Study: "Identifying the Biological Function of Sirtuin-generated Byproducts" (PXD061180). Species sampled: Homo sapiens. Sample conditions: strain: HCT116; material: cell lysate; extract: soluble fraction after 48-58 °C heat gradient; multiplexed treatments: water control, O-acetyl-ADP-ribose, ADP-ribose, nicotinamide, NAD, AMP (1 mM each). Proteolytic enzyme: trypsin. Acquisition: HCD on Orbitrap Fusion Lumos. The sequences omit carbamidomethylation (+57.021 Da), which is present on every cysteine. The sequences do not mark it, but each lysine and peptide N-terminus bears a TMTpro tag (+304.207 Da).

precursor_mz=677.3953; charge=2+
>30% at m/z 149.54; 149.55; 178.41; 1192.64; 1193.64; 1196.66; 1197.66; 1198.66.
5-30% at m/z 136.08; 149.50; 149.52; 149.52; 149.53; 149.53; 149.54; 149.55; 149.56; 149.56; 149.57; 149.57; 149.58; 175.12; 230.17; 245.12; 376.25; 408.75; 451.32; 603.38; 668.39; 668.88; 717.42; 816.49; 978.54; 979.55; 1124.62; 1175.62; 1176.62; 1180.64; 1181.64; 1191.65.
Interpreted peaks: 136.08 imm. Y, 175.12 y1+, 245.12 y2-NH3+, 376.25 b1+, 603.38 b3+, 668.39 prec-H2O++, 668.88 prec-NH3++, 717.42 b4+, 816.49 b5+, 978.54 y8+, 979.55 b6+
Match: ANLNVYISR
Probability correct: 90%
Formula: C54[13C]7H101N15[15N]2O17
Mass error: +1.7 ppm